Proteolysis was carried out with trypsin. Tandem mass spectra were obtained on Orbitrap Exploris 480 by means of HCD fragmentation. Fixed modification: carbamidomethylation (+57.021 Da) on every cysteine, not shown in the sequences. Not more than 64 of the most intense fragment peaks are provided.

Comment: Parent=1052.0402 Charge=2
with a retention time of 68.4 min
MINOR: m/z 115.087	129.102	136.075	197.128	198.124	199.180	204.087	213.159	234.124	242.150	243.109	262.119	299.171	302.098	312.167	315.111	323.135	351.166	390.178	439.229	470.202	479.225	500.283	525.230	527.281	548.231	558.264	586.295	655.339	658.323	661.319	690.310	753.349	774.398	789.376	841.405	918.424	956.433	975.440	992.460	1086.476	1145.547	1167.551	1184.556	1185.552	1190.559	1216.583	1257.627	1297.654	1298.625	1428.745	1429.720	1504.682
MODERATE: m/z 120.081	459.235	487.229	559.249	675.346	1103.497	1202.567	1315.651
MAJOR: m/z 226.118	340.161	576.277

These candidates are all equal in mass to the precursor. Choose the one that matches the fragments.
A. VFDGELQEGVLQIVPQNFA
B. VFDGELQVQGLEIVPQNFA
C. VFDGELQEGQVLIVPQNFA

C. Ion types: b and y; matched: 11 for A, 9 for B and 13 for C.

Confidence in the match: near certain, 99%
What each peak is:
m/z 120.08: immonium F
m/z 197.13: internal VP
m/z 198.12: internal PQ-CO
m/z 213.16: internal VL
m/z 226.12: internal PQ
m/z 234.12: internal NF-CO
m/z 242.15: internal LQ
m/z 243.11: internal QN
m/z 262.12: internal NF
m/z 302.10: internal DGE
m/z 340.16: internal PQN
m/z 351.17: y3
m/z 390.18: internal QNF
m/z 439.23: internal VPQN
m/z 479.23: y4
m/z 487.23: internal PQNF
m/z 548.23: b5
m/z 559.25: y5-NH3
m/z 576.28: y5
m/z 658.32: y6-NH3
m/z 661.32: b6
m/z 675.35: y6
m/z 789.38: b7
m/z 918.42: b8
m/z 975.44: b9
m/z 1086.48: b10-NH3
m/z 1103.50: b10
m/z 1184.56: b11-H2O
m/z 1185.55: b11-H2O iso1
m/z 1202.57: b11
m/z 1298.63: b12-NH3
m/z 1315.65: b12
m/z 1428.75: b13